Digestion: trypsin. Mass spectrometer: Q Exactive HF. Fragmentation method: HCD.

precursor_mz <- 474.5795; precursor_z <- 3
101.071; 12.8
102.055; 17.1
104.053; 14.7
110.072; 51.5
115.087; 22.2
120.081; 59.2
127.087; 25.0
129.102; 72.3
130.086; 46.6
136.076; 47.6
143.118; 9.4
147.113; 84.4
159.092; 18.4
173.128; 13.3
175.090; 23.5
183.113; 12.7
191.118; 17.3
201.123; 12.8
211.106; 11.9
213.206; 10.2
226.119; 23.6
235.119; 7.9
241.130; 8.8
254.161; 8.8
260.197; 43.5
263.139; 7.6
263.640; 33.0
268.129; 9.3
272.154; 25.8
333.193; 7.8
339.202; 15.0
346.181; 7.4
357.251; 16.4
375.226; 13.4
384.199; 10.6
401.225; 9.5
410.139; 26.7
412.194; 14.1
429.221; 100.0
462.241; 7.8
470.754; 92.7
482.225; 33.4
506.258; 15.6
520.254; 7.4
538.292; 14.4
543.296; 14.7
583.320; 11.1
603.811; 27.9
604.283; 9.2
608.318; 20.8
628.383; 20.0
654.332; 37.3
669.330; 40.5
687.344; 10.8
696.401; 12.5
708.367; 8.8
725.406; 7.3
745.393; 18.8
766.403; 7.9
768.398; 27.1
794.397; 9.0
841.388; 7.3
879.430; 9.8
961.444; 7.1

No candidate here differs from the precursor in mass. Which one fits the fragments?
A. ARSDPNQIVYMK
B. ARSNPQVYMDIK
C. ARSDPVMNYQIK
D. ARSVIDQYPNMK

Select B (ARSNPQVYMDIK). Totals of matched b and y ions: 1 for A, 8 for B, 2 for C and 1 for D.

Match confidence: 0.99
Ions assigned: 101.071 Q immonium, 104.053 M immonium, 129.102 y1-H2O, 130.086 y1-NH3, 136.076 Y immonium, 147.113 y1, 260.197 y2, 263.640 b5++, 375.226 y3, 401.225 a4, 410.139 int YMD, 412.194 b4-NH3, 429.221 b4, 654.332 b6, 669.330 y5, 768.398 y6, 879.430 y7-NH3